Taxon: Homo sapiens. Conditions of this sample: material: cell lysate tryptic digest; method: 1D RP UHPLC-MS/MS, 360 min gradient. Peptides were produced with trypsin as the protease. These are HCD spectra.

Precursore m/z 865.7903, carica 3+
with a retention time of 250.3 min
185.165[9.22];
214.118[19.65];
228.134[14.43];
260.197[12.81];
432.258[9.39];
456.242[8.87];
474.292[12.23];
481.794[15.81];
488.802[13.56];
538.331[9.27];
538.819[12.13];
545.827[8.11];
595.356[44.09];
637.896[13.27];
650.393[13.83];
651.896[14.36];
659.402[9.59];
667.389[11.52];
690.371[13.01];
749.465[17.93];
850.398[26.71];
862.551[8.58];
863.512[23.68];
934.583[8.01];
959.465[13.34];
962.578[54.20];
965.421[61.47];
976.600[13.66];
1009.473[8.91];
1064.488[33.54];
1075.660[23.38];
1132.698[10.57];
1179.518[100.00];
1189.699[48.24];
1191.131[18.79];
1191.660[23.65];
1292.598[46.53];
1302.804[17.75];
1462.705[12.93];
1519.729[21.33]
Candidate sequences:
  VNPSRLPVVIGGLLDVDC[+57.0215]SEDVIK picked at isotope +1 [0.90]
Mods: carbamidomethylation on C18; Formula: C113H192N30O37S; Calculated monoisotopic mass: 2593.3785 Da; Explained intensity: 81%; Neutral mass: 2594.349 Da (M+1 peak); Order taken from the database: V1-N2, P3-L6, P7-V8, S19-E20, D21-V22, I23-K24
Annotated peaks: 214.118 b2, 228.134 int. IGG, 260.197 y2, 432.258 b8++, 474.292 y4, 481.794 b9++, 538.331 b10++, 595.356 b12++, 650.393 int. PSRLPV, 651.896 b13++, 667.389 b6, 690.371 y6, 850.398 y7, 863.512 b8, 934.583 a9, 962.578 b9, 965.421 y8, 1064.488 y9, 1075.660 b10, 1132.698 b11, 1179.518 y10, 1189.699 b12, 1191.131 y22++, 1292.598 y11, 1302.804 b13, 1462.705 y13, 1519.729 y14